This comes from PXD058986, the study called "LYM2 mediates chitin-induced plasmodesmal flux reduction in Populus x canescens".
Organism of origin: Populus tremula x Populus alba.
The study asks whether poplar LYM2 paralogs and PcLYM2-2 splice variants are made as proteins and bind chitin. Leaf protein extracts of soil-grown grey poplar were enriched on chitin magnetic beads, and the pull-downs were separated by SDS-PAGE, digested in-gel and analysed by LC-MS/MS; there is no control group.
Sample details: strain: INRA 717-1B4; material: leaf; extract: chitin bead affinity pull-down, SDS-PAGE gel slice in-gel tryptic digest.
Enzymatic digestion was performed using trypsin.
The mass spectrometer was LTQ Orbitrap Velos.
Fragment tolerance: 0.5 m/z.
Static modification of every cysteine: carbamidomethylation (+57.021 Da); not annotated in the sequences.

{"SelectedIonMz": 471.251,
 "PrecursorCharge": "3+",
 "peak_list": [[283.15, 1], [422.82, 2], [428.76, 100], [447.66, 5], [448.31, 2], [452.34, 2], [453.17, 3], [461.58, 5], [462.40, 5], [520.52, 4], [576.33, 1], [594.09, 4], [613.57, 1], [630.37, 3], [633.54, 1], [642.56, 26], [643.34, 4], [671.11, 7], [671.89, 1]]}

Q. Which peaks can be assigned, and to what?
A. {"428.76": "y11(3+)", "447.66": "y12(3+)", "520.52": "y9(2+)", "594.09": "y10(2+)", "642.56": "y11(2+)", "671.11": "y12(2+)"}

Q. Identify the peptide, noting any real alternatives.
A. AGPFSTFQFGKPK
How sure: high, 99%
Close rivals: none

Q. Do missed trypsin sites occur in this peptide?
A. No.

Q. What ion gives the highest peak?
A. The ion observed at m/z 428.76 is y11(3+). It represents the last 11 residues (PFSTFQFGKPK), charge 3+.